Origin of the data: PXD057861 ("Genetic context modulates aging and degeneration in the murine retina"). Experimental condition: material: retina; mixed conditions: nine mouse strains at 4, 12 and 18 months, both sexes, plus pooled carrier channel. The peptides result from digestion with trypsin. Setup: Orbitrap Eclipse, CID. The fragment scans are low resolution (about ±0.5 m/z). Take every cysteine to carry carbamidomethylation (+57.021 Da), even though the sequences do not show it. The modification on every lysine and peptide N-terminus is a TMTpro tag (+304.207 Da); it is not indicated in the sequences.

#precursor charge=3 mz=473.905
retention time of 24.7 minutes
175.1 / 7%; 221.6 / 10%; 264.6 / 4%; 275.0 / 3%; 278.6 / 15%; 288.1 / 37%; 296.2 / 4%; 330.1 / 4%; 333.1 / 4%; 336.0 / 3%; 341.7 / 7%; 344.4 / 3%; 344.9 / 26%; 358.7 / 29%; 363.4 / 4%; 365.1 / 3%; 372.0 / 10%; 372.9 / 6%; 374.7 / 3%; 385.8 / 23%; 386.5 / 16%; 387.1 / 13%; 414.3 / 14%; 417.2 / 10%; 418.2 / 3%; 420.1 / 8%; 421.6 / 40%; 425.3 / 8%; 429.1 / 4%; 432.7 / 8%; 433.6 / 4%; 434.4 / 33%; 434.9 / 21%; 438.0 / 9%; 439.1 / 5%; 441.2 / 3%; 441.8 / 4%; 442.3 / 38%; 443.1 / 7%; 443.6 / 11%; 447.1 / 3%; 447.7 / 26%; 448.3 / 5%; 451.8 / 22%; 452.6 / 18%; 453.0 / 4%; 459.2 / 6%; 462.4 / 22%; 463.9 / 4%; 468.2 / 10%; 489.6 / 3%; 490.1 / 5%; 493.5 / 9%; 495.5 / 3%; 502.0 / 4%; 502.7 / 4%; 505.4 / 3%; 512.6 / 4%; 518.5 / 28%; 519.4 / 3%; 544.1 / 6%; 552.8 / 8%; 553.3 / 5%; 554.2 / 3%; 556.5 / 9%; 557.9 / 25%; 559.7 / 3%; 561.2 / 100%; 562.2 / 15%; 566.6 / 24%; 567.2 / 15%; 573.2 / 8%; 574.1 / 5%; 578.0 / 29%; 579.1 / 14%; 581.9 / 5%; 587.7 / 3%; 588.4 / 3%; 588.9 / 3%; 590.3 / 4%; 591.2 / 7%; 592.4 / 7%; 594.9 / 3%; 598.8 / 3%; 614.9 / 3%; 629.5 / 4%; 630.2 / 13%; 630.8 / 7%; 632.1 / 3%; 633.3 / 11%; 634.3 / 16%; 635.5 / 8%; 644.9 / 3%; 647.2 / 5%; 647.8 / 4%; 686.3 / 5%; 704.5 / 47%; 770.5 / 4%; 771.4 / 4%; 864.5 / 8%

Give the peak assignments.
288.1: y2, 417.2: y3, 518.5: y4, 704.5: y6, 864.5: y7, 432.7: y7++, 442.3: b1, 221.6: b1++, 556.5: b2, 278.6: b2++, 358.7: b3++, 451.8: b5++, 567.2: b7++, 493.5: b6-H2O++, 557.9: b7-H2O++, 414.3: a1, 468.2: p-H2O+++, 418.2: y3 isotope, 443.1: b1 isotope, 519.4: y4 isotope

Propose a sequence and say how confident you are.
1) HNCGETELR (almost certain, 99%)

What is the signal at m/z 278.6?
At m/z 278.6: b2++, corresponding to the first 2 residues (HN), charge 2+.

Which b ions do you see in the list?
b1, b2, b3, b5 and b7.